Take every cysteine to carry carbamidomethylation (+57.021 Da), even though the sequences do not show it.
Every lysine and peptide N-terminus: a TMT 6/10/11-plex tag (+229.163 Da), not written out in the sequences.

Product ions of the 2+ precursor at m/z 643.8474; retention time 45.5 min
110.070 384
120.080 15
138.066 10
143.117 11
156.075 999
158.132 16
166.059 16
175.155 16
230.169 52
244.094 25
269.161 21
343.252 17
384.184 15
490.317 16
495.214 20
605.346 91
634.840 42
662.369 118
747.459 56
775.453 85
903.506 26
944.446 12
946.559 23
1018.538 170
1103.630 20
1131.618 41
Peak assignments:
- 110.070: imm. H
- 120.080: imm. F
- 138.066: y1-18
- 156.075: y1
- 230.169: whole tag
- 269.161: y2
- 343.252: b1
- 384.184: y3
- 490.317: b2
- 495.214: y4-17
- 605.346: b3
- 634.840: prec-18^2
- 662.369: b4
- 747.459: a5
- 775.453: b5
- 903.506: b6
- 944.446: y8
- 1018.538: b7
- 1103.630: a8
- 1131.618: b8
Assignment: IFDGIQDIH - almost certain, 99%
Elemental formula: C56[13C]4H92N13[15N]O17 | Calculated monoisotopic mass: 1285.6869 Da | Precursor mass error: -5.2 ppm | Intensity explained: 95% | Bonds covered: 8 of 8 | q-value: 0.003 | Order not shown by the fragments: none

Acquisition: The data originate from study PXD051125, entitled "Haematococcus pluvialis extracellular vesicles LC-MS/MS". Proteins were proteolysed with trypsin.